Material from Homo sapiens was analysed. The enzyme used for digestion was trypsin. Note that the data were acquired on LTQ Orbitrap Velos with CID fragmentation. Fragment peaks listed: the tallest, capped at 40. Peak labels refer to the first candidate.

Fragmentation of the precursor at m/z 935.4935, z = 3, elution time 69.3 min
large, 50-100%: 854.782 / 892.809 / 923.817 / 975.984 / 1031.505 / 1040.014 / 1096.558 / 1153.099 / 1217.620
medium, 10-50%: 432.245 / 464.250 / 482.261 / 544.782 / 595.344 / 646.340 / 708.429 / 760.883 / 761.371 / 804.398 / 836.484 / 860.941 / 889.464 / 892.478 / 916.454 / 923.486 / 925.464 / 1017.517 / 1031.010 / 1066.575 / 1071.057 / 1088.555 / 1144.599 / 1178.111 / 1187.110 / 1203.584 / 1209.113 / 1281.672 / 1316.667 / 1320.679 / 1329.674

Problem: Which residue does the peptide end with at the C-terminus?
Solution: Lysine [K].

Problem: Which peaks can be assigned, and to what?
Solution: y4 (432.25) | y6 +VD (646.34) | y7 +D (761.37) | y8 +K (889.46) | y9 +Q (1017.52) | y10 +A (1088.56) | y10^2 (544.78) | y11 +D (1203.58) | y12 +L (1316.67) | y14^2 +GF (760.88) | y15^2 +S (804.40) | y16^2 +L (860.94) | y17^2 +E (925.46) | y18^2 +T (975.98) | y19^2 +Q (1040.01) | y20^2 +L (1096.56) | y21^2 +L (1153.10) | y22^2 +E (1217.62) | y23^2 +K (1281.67) | y23^3 (854.78) | y24^3 +L (892.48) | b21^2 (1187.11) | b24^2 +AVD (1329.67) | y17-H2O^2 (916.45) | y19-H2O^2 (1031.01) | y19-NH3^2 (1031.51) | y22-NH3^2 (1209.11) | b4-H2O (482.26) | b5-H2O (595.34) | b6-H2O (708.43) | b7-H2O (836.48) | b9-H2O (1066.58) | b19-H2O^2 (1071.06) | b21-H2O^2 (1178.11) | b24-H2O^2 (1320.68) | y24^3+i (892.81)

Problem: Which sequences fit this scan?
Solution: ELKELLQTELSGFLDAQKDVDAVDK, confident